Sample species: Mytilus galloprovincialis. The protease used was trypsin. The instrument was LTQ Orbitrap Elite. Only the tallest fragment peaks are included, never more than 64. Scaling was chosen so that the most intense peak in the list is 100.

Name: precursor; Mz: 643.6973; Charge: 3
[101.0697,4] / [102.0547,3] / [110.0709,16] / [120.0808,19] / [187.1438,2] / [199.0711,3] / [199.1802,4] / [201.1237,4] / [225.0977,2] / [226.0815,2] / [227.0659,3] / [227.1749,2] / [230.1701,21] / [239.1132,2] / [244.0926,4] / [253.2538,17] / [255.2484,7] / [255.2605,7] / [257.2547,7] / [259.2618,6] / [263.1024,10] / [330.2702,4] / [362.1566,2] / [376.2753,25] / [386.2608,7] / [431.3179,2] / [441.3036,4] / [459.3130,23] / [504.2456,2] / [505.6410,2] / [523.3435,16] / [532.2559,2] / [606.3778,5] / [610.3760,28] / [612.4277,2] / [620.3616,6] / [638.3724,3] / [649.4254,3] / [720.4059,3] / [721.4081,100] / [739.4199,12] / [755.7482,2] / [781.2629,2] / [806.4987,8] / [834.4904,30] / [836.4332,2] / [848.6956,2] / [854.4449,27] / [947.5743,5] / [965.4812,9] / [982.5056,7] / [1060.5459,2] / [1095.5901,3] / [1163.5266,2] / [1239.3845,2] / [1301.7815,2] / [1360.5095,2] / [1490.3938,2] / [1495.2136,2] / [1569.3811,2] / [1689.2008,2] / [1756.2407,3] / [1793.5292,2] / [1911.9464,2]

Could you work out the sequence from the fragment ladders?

The precursor at m/z 643.6973 with charge 3+ has a neutral mass of 1928.070 Da.

Stepping through the y ions from the C-terminus, beginning from water plus a proton (19.018):
y1 376.2753: +357.2575 = K(+229.16)
y2 523.3435: +147.0682 = F
y3 610.3760: +87.0325 = S
y4 739.4199: +129.0439 = E
y5 854.4449: +115.0250 = D
y6 982.5056: +128.0607 = Q
y7 1095.5901: +113.0845 = L/I
Whole peptide (MH+) minus the last y ion: 833.49 = a gap (residues unknown)

Stepping through the b ions from the N-terminus, beginning from a proton (1.007):
b2 459.3130: +458.3057 = maybe K(+229.16) + T; order not shown
b3 606.3778: +147.0648 = F
b4 721.4081: +115.0303 = D
b5 834.4904: +113.0823 = L/I
b6 947.5743: +113.0839 = L/I

Putting the steps together: {458.3057}FDLLQDESFK[TMT6plex]. This is not a full sequence. Each L may be isoleucine.

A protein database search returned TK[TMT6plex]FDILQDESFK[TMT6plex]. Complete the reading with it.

458.3057 = TK[TMT6plex] (calculated 458.306)
The peptide's calculated mass is 1928.066 Da.

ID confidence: 0.99
Fragment assignments: 101.0697 = imm(Q), 102.0547 = imm(E), 120.0808 = imm(F), 199.1802 = internal IL-CO, 227.1749 = internal IL, 230.1701 = whole tag, 244.0926 = internal QD, 263.1024 = internal FD, 376.2753 = y1, 431.3179 = a2, 441.3036 = b2-H2O, 459.3130 = b2, 523.3435 = y2, 606.3778 = b3, 610.3760 = y3, 620.3616 = internal K[TMT6plex]FD, 721.4081 = b4, 739.4199 = y4, 806.4987 = a5, 834.4904 = b5, 836.4332 = y5-H2O, 854.4449 = y5, 947.5743 = b6, 965.4812 = y6-NH3, 982.5056 = y6, 1095.5901 = y7